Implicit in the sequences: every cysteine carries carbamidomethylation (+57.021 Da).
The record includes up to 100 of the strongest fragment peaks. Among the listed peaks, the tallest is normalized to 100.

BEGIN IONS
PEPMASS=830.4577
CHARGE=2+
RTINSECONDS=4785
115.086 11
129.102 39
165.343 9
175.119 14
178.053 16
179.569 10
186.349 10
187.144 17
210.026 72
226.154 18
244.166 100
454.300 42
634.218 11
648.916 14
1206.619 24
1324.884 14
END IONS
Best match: DSVRDYQTKIPLPK
How sure: uncertain
Close rivals: none
Precursor neutral mass: 1658.901 Da
Explained peaks: y2 +PK at 244.166 | y4 +PL at 454.300 | b10 at 1206.619 | y1-18 at 129.102 | y2-18 at 226.154

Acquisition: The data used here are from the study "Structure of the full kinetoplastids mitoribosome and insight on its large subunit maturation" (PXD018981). Organisms in this study: Leishmania tarentolae and Trypanosoma cruzi cruzi. The digesting enzyme was trypsin. Acquired on Q Exactive with HCD.